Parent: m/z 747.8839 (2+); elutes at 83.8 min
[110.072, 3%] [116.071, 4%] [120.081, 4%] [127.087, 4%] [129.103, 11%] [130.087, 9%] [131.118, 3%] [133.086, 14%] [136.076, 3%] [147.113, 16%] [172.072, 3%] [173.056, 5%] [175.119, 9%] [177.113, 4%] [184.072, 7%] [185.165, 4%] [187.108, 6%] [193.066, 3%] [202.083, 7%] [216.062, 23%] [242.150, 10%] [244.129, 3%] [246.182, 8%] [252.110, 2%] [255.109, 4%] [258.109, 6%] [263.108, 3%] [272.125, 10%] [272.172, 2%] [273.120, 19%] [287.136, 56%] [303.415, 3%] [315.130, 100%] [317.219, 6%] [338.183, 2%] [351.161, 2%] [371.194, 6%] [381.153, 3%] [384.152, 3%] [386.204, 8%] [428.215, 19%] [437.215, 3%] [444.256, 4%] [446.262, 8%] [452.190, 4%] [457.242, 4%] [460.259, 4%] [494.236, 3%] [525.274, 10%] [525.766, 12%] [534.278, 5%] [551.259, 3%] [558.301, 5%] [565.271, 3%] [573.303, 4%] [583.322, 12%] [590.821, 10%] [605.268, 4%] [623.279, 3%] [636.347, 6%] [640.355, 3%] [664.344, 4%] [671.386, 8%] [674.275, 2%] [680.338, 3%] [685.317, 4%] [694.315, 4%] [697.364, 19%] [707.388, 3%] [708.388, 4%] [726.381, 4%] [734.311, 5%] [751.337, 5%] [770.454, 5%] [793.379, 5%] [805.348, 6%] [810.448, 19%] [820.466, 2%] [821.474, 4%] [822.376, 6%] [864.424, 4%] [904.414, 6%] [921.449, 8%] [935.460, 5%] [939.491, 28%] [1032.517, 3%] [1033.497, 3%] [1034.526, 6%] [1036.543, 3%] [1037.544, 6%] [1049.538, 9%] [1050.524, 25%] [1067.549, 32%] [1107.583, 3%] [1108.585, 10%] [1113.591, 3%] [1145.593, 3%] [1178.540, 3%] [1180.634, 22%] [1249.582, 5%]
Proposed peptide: [Carbamyl]-GDVIQEINHEAVK
Reliability: strong, 90%
Modified residues: carbamylation on the N-terminus
Precursor mass error: +3.9 ppm
Bonds covered: 11 of 12
Source protein: Protease Do (degP, A0A0S4KWP4)
Protein positions: 458-470
Residues whose order the peaks leave open: G1-D2
Peak labels: 110.07 [Imm-H], 129.10 [y1-H2O], 130.09 [y1-NH3], 147.11 [y1], 216.06 [b2], 242.15 [int(IQ)], 246.18 [y2], 252.11 [int(NH)], 258.11 [int(QE)], 287.14 [a3], 315.13 [b3], 317.22 [y3], 371.19 [int(IQE)], 381.15 [int(NHE)], 428.22 [b4], 437.22 [int(HEAV)], 446.26 [y4], 452.19 [int(NHEA)], 494.24 [int(EINH)], 525.27 [y9-H2O(2+)], 525.77 [y9-NH3(2+)], 534.28 [y9(2+)], 583.32 [y5], 590.82 [y10(2+)], 640.36 [y11(2+)], 680.34 [y6-NH3], 685.32 [b6], 697.36 [y6], 810.45 [y7], 939.49 [y8], 1049.54 [y9-H2O], 1050.52 [y9-NH3], 1067.55 [y9], 1178.54 [b10], 1180.63 [y10], 1249.58 [b11]

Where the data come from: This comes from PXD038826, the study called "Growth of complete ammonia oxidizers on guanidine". The sample comes from Candidatus Nitrospira inopinata. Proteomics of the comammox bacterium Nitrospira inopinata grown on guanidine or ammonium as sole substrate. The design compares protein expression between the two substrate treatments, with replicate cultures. Digestion was done with trypsin. For these measurements the instrument was Q Exactive HF and fragmentation was done by HCD.